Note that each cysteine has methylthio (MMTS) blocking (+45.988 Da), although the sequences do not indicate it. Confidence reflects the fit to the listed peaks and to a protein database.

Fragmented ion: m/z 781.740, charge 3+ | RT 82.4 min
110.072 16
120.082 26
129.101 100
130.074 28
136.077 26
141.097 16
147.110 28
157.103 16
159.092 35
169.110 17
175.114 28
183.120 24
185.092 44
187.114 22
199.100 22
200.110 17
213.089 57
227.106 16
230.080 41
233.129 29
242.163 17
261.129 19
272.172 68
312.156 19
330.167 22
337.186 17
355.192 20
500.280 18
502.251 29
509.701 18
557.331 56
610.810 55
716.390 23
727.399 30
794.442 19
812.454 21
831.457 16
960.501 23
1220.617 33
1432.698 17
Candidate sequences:
* [Acetyl]-SSLKVPASVPDPYEDAEQLKK (0.90)
Formula: C104H167N25O36
Matched intensity: 38%
Cleavages seen: 8 of 20
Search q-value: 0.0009
Neutral mass: 2342.198 Da
Fragment annotation:
y1-H2O+	129.101
Imm-Y	136.077
y1+	147.110
b3-H2O+	312.156
b3+	330.167
b5+	557.331
y10++	610.810
b8-H2O+	794.442
b8+	812.454
y7+	831.457
y8+	960.501
y10+	1220.617
y12+	1432.698

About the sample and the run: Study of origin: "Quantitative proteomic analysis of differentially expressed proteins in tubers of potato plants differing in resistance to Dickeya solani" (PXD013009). Biological source: Solanum tuberosum. Conditions of this sample: material: tuber tissue. Enzymatic digestion was performed using trypsin. What were the spectra measured on? Q Exactive.